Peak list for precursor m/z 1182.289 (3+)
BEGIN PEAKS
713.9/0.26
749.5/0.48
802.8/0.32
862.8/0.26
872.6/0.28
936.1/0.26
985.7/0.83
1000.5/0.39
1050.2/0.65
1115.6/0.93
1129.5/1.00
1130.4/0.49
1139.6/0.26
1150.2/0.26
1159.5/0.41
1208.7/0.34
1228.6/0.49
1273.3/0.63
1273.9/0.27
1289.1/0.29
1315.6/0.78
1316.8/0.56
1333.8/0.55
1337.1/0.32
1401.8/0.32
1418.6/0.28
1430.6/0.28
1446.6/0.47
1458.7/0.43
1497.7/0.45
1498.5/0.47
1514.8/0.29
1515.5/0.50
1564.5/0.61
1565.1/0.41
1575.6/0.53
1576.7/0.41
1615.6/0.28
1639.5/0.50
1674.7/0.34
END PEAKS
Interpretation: GPIPTDKVAPIHAEAPEFVEMSVEQEILVTGIK
Chance of being right: 0.99
Mods: none
Calculated mass: 3543.8535 Da
Intensity explained: 85%
Backbone bonds with an ion: 18 of 32
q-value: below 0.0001
Protein match: ATP synthase subunit beta (BEMITA_LOCUS2140, A0A9P0A2J4)
Protein's organism: Bemisia tabaci
Neutral mass: 3543.845 Da
Marked peaks: 1129.5 y(10) | 1115.6 b(21)^2+ | 985.7 b(19)^2+ | 1315.6 y(12) | 1050.2 b(20)^2+ | 1273.3 b(24)^2+ | 1564.5 b(29)^2+ | 1316.8 y(12) M+1 | 1333.8 y(24)^2+ | 1575.6 y(14) | 1639.5 y(30)^2+ | 1130.4 y(10) M+1 | 1228.6 y(11) | 749.5 b(15)^2+ | 1446.6 y(13) | 1498.5 b(15) M+1 | 1497.7 b(15) | 1458.7 b(27)^2+ | 1576.7 y(14) M+1 | 1159.5 b(22)^2+ | 1000.5 y(9) | 1208.7 b(23)^2+ | 1674.7 y(15) | 1337.1 b(25)^2+ | 1401.8 b(26)^2+ | 1514.8 b(28)^2+ | 1418.6 y(26)^2+ | 872.6 y(8) | 1150.2 b(22)-18^2+ or b(22)-17^2+ | 936.1 b(18)^2+ | 713.9 b(14)^2+ | 862.8 b(17)^2+

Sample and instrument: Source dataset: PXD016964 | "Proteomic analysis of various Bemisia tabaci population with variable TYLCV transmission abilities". Sample source (organism): Bemisia tabaci. Whole-body proteomes of nine laboratory-reared whitefly populations from two cryptic species (MEAM1 and MED) differing in their ability to transmit Tomato yellow leaf curl virus were compared. The aim was to find insect and bacterial symbiont proteins associated with efficient virus transmission, with three biological and three technical replicates per population. Experimental condition: material: whole adult insects; medium: cotton seedlings. The sample was digested using trypsin. Measurements were performed with LTQ Orbitrap Velos as the instrument. MS2 resolution: low (0.5 m/z tolerance).